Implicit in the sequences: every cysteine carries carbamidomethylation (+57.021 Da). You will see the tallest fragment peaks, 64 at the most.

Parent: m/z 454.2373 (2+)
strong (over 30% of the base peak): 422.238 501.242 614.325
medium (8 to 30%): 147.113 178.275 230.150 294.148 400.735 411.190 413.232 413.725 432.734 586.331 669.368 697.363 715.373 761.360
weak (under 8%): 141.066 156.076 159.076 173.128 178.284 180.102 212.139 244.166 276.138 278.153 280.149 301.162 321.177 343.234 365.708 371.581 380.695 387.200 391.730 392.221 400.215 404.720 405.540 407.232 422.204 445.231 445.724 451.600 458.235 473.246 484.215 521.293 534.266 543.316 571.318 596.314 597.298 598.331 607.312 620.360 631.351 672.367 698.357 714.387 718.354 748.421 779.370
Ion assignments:
- 147.11: y1
- 294.15: y2
- 407.23: y3
- 607.31: y5
- 301.16: b2
- 501.24: b4
- 614.33: b5
- 761.36: b6
- 230.15: y2-CH4SO
- 276.14: y2-H2O
- 343.23: y3-CH4SO
- 543.32: y5-CH4SO
- 484.22: b4-NH3
- 596.31: b5-H2O
- 597.30: b5-NH3
- 697.36: b6-CH4SO
- 473.25: a4
- 586.33: a5
- 422.24: precursor-CH4SO^2
- 445.23: precursor-H2O^2
- 445.72: precursor-NH3^2
Leading candidate: [+43.0058]-TRAELM[+15.9949]K (confidence 85%)
PTMs: carbamylation on the N-terminus and oxidation on M6
Molecular formula: C36H66N12O13S
Matched intensity: 62%
Bond coverage: 4 of 6

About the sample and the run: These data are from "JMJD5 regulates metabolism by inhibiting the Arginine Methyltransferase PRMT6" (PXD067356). Species listed for the study: Homo sapiens and Mus musculus. The sample: genotype: JMJD5 wild type. Proteins were digested with trypsin. The fragmentation method was HCD, and the measurements were made on Orbitrap Fusion Lumos.